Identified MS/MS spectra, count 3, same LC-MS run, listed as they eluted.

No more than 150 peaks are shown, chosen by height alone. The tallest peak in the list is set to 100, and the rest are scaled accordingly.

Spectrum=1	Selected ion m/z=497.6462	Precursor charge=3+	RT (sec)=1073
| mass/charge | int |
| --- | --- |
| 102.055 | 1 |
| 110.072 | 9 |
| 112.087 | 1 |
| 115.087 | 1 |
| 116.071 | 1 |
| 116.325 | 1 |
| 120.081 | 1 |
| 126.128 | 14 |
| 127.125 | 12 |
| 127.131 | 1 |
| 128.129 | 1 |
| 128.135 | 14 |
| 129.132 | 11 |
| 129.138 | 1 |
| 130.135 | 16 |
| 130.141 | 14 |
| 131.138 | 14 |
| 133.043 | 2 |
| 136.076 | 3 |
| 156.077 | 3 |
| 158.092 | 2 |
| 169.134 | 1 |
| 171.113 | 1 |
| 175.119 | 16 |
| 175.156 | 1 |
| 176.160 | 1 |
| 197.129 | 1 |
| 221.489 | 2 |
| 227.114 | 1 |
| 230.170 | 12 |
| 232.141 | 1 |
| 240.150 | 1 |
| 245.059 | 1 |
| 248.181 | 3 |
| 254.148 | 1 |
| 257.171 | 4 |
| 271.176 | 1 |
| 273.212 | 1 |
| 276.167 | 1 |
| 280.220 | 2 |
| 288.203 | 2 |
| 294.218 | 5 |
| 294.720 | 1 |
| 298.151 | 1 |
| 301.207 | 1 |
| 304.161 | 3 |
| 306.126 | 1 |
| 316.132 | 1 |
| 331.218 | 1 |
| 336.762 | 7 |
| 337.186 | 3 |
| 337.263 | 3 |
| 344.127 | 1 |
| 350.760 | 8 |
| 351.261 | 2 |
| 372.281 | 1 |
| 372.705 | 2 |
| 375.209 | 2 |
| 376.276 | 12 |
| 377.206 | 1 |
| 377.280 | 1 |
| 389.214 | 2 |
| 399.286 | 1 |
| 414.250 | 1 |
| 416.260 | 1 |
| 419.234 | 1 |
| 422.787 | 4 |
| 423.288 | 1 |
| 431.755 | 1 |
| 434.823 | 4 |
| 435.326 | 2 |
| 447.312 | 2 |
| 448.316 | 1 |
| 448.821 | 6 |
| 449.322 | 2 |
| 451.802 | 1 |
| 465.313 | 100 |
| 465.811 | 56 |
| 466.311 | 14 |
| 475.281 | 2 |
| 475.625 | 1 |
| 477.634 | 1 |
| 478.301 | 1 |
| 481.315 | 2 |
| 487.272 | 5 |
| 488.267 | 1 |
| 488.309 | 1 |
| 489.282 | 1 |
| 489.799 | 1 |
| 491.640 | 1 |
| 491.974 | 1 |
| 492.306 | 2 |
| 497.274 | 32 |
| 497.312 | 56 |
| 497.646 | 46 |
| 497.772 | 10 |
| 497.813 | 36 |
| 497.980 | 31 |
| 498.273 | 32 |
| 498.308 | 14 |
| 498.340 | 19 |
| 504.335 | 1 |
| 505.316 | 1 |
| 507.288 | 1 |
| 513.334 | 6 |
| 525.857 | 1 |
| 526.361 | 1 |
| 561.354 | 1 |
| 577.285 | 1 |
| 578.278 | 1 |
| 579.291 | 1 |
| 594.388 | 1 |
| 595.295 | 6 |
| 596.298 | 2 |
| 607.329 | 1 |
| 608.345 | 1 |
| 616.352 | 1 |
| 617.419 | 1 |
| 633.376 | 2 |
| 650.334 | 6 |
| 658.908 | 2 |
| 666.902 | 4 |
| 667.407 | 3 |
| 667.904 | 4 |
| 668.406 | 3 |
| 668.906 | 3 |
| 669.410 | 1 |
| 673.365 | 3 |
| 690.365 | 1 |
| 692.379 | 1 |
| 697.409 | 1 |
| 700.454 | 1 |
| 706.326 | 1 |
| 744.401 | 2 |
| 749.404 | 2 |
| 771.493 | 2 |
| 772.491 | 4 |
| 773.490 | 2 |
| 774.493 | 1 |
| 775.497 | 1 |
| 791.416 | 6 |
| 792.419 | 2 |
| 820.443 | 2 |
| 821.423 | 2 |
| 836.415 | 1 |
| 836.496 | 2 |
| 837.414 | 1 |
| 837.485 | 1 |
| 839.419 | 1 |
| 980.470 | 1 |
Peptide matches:
1) [TMT6plex]-K[TMT6plex]IPVPGHER, high
Calculated monoisotopic mass: 1489.9135 Da; Stretches of unproven order: P5-G6
Peak labels: imm(E) 102.055; imm(H) 110.072; imm(R-NH3) 112.087; tag reporter 126.128; tag reporter 127.125; tag reporter 127.131; tag reporter 128.129; tag reporter 128.135; tag reporter 129.132; tag reporter 129.138; tag reporter 130.135; tag reporter 130.141; tag reporter 131.138; y1-NH3 158.092; y1 175.119; cleaved tag 230.170; VPG internal 254.148; b1++ 294.218; b1++ iso1 294.720; y5++ 298.151; y2 304.161; b2++ 350.760; b2++ iso1 351.261; b3++ 399.286; b4++ 448.821; b4++ iso1 449.322; prec-H2O+++ 491.640; prec-NH3+++ 491.974; prec-NH3+++ iso1 492.306; prec+++ 497.646; prec+++ iso1 497.980; b6++ 525.857; b6++ iso1 526.361; y5-H2O 577.285; b7++ 594.388; y5 595.295; y5 iso1 596.298; b8++ 658.908; y7 791.416; y7 iso1 792.419

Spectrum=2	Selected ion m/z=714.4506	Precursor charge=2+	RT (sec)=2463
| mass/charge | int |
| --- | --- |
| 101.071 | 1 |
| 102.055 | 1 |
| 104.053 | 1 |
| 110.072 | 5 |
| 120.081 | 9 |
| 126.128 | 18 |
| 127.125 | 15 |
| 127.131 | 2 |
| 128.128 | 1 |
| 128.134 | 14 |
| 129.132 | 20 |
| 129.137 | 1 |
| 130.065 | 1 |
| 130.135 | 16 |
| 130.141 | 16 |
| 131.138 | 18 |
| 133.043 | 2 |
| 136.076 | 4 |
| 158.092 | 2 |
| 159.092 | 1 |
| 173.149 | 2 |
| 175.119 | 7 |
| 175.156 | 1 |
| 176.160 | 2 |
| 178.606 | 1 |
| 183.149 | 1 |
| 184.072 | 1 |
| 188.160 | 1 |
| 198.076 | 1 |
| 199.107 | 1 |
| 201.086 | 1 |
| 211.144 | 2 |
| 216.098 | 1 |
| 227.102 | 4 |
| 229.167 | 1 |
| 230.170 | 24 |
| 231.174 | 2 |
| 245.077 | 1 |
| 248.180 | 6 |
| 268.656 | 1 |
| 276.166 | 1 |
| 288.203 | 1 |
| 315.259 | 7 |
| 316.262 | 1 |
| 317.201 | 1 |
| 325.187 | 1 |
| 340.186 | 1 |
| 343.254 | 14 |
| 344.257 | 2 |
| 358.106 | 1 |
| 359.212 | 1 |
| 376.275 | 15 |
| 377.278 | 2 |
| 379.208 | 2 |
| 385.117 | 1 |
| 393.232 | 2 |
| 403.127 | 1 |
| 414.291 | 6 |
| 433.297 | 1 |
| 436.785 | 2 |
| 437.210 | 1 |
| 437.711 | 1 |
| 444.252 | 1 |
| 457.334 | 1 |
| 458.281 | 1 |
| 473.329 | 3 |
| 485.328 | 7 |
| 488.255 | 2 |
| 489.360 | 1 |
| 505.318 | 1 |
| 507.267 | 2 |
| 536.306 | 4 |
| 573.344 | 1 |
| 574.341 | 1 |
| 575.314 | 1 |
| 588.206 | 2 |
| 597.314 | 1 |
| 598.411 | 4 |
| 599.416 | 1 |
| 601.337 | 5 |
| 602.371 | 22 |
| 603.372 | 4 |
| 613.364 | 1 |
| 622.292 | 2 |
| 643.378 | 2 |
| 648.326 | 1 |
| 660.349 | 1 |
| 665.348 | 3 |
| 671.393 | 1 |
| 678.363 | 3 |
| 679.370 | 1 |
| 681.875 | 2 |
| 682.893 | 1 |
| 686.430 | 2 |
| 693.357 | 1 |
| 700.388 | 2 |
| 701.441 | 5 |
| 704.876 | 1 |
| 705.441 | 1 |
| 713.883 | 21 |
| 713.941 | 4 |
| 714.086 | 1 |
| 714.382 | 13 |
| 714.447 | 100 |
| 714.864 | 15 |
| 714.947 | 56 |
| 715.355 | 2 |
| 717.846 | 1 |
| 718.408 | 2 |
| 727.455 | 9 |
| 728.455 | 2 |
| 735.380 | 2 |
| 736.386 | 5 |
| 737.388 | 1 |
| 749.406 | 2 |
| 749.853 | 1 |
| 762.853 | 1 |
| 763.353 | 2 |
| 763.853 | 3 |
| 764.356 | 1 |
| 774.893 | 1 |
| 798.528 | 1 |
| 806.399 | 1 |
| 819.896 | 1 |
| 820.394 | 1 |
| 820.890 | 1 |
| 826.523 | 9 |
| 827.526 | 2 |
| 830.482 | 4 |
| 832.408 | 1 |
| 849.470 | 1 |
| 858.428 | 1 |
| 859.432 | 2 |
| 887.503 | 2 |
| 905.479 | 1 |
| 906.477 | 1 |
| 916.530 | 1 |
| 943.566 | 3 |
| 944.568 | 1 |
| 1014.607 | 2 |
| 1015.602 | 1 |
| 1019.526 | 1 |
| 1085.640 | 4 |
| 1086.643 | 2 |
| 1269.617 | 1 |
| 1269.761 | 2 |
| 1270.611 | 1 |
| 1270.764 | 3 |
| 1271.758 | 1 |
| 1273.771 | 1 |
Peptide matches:
1) [TMT6plex]-IAALEVPEK[TMT6plex], high
Calculated monoisotopic mass: 1426.8801 Da; Taxon: Oceanidesulfovibrio marinus; Stretches of unproven order: none
Peak labels: imm(E) 102.055; tag reporter 126.128; tag reporter 127.125; tag reporter 127.131; tag reporter 128.128; tag reporter 128.134; tag reporter 129.132; tag reporter 129.137; tag reporter 130.135; tag reporter 130.141; tag reporter 131.138; cleaved tag 230.170; cleaved tag iso1 231.174; a1 315.259; a1 iso1 316.262; b1 343.254; b1 iso1 344.257; y1 376.275; y1 iso1 377.278; b2 414.291; a3 457.334; b3 485.328; y2 505.318; b4 598.411; b4 iso1 599.416; y3 602.371; y3 iso1 603.372; y4 701.441; prec-H2O++ 705.441; prec++ 714.447; prec++ iso1 714.947; b5 727.455; b5 iso1 728.455; a6 798.528; b6 826.523; b6 iso1 827.526; y5 830.482; y6 943.566; y6 iso1 944.568; y7 1014.607; y7 iso1 1015.602; y8 1085.640; y8 iso1 1086.643

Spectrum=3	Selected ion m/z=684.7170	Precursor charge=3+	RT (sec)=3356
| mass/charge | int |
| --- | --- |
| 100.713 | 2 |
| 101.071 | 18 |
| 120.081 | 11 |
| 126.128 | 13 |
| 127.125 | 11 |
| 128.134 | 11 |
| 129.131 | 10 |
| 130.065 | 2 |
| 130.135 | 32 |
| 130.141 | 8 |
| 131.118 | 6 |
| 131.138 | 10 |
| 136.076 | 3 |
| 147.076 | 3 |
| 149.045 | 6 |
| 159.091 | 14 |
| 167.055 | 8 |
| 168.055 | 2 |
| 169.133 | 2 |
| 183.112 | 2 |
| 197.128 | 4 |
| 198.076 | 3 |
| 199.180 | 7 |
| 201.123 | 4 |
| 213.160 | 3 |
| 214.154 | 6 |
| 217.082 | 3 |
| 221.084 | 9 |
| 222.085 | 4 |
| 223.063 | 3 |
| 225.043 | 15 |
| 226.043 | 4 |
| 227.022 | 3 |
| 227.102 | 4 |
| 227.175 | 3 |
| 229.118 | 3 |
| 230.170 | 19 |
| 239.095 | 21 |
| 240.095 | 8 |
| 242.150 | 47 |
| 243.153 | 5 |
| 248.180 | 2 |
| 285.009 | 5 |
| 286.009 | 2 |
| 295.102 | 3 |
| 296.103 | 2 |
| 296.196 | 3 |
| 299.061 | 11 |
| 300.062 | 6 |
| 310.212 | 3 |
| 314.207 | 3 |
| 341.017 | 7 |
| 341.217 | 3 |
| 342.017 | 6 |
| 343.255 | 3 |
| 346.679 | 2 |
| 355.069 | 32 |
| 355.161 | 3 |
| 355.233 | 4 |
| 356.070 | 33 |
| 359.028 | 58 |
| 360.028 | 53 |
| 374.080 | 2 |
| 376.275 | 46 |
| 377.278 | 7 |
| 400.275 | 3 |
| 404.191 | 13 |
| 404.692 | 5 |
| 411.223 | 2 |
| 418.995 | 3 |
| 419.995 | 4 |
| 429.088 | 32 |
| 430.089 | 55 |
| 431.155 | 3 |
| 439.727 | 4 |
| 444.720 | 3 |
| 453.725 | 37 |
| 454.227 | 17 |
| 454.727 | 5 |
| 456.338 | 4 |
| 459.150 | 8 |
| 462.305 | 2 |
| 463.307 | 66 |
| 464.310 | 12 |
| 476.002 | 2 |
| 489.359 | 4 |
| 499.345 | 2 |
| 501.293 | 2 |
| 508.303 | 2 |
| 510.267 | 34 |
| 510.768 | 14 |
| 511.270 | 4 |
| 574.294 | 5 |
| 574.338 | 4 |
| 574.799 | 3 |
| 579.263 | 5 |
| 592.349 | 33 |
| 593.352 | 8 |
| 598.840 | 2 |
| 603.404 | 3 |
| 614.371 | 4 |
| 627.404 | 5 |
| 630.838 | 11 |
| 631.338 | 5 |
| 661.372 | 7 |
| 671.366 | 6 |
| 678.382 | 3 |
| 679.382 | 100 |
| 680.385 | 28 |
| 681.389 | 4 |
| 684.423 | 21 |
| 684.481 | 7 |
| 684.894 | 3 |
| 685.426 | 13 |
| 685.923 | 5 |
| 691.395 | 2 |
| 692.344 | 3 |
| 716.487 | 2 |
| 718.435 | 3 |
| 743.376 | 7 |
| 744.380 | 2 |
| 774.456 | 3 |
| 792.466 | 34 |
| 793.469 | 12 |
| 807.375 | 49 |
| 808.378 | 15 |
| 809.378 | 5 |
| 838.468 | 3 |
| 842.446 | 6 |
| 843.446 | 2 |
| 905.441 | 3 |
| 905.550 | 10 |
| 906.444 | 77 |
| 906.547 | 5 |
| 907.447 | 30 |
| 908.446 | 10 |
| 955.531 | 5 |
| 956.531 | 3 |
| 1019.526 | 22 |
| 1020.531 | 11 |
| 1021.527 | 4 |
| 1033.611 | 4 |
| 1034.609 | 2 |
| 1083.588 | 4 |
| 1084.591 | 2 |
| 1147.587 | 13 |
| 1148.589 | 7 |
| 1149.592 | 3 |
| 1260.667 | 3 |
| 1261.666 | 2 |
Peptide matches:
1) [TMT6plex]-M[Oxidation]SDLDVLQLISESK[TMT6plex], high
Calculated monoisotopic mass: 2051.1226 Da; Taxon: Oceanidesulfovibrio marinus; Stretches of unproven order: S2-D3
Peak labels: imm(Q) 101.071; tag reporter 126.128; tag reporter 127.125; tag reporter 128.134; tag reporter 129.131; tag reporter 130.135; tag reporter 130.141; tag reporter 131.138; IS-H2O internal 183.112; LI-CO internal 199.180; IS internal 201.123; VL internal 213.160; LQ-CO internal 214.154; SE internal 217.082; LI internal 227.175; DL internal 229.118; cleaved tag 230.170; LQ internal 242.150; LQ internal iso1 243.153; LIS-H2O internal 296.196; LIS internal 314.207; VLQ internal 341.217; LQL internal 355.233; y1 376.275; y1 iso1 377.278; y2 463.307; y2 iso1 464.310; y7-H2O++ 508.303; y3-H2O 574.338; b3 579.263; y3 592.349; y3 iso1 593.352; y4-H2O 661.372; y4 679.382; y4 iso1 680.385; y4 iso2 681.389; b4 692.344; b5-CH4SO 743.376; b5-CH4SO iso1 744.380; y5-H2O 774.456; y5 792.466; y5 iso1 793.469; b5 807.375; b5 iso1 808.378; b5 iso2 809.378; y13++ 838.468; b6-CH4SO 842.446; b6-CH4SO iso1 843.446; y6 905.550; b6 906.444; y6 iso1 906.547; b6 iso1 907.447; b6 iso2 908.446; b7-CH4SO 955.531; b7-CH4SO iso1 956.531; b7 1019.526; b7 iso1 1020.531; b7 iso2 1021.527; y7 1033.611; y7 iso1 1034.609; b8-CH4SO 1083.588; b8-CH4SO iso1 1084.591; b8 1147.587; b8 iso1 1148.589; b8 iso2 1149.592; b9 1260.667; b9 iso1 1261.666

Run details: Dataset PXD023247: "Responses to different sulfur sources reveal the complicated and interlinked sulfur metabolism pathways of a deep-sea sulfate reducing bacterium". Organism(s): Oceanidesulfovibrio marinus. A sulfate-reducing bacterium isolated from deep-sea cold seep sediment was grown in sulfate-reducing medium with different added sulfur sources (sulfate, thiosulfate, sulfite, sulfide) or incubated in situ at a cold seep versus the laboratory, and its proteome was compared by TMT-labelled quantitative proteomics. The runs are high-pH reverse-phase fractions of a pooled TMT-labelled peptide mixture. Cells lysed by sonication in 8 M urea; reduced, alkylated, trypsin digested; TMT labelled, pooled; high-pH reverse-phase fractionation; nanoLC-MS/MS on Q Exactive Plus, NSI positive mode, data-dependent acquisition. Recorded for this sample: run type: fraction series; strain: CS1; material: cells. Digestion protease: trypsin. Instrument: Q Exactive Plus; fragmentation: HCD.